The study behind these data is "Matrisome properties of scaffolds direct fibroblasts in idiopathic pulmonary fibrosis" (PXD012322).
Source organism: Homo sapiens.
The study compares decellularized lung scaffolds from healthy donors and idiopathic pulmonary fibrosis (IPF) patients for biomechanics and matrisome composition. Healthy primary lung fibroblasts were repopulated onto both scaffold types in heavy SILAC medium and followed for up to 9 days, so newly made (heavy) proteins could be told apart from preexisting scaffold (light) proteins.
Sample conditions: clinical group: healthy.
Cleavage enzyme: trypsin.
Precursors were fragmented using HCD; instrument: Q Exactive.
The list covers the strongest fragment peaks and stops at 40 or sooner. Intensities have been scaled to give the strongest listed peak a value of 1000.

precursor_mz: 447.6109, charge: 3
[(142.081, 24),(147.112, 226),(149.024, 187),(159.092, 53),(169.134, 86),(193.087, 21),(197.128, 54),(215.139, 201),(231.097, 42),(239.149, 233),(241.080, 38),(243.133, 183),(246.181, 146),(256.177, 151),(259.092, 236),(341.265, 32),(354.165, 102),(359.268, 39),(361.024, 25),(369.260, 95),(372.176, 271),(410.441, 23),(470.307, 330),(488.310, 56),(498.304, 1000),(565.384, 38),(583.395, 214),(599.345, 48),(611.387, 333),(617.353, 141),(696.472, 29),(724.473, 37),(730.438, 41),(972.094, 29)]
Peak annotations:
mz,ion
147.112,y1
246.181,y2
359.268,y3
488.310,y4
617.353,y5
730.438,y6
256.177,b2
369.260,b3
498.304,b4
611.387,b5
724.473,b6
599.345,y5-H2O
239.149,b2-NH3
341.265,a3
470.307,a4
583.395,a5
215.139,LE-CO internal
231.097,EE-CO internal
241.080,EE-H2O internal
243.133,LE internal
259.092,EE internal
354.165,LEE-H2O internal
372.176,LEE internal
Matches:
#1 VRLEILEELVK | 99%
Modified residues: none; Chemical formula: C61H109N15O18; Calculated monoisotopic mass: 1339.8075 Da; Matched intensity: 88%; Protein: Tenascin-X (TNXB, P22105); Stretches of unproven order: V1-R2